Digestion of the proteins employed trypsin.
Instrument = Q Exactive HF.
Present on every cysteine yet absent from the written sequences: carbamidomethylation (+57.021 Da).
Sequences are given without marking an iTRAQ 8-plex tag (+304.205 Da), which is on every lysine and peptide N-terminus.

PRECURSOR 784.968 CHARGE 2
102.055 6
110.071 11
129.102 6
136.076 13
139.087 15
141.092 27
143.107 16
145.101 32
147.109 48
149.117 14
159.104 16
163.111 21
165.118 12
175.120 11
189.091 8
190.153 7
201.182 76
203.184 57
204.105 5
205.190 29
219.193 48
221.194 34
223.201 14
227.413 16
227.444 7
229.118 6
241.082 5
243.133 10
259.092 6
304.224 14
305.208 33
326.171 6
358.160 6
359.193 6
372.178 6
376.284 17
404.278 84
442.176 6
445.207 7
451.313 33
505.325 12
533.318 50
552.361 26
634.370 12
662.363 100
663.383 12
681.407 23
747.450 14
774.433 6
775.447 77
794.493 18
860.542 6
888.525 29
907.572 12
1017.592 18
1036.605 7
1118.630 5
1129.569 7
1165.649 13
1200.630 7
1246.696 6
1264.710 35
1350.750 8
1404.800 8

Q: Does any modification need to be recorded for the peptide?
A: None to report.

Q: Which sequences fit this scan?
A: VEELIETK
How sure: 0.99

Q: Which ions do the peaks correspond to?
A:
- 102.06: E immonium
- 241.08: internal EE-H2O
- 243.13: internal EL
- 259.09: internal EE
- 305.21: tag ion
- 376.28: a1
- 404.28: b1
- 451.31: y1
- 505.33: a2
- 533.32: b2
- 552.36: y2
- 634.37: a3
- 662.36: b3
- 663.38: y3-H2O
- 681.41: y3
- 747.45: a4
- 775.45: b4
- 794.49: y4
- 888.53: b5
- 907.57: y5
- 1017.59: b6
- 1036.61: y6
- 1118.63: b7
- 1165.65: y7

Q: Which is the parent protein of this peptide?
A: Glomulin (A0A8C2RA56), residues 575 to 582 (not unique: other genes encoding it, 4).

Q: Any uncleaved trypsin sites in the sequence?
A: None present.

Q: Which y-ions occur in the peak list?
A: y1, y2, y3, y4, y5, y6 and y7.

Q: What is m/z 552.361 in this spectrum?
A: The ion y2 gives the peak at m/z 552.361; it corresponds to the last 2 residues (TK), charge 1+.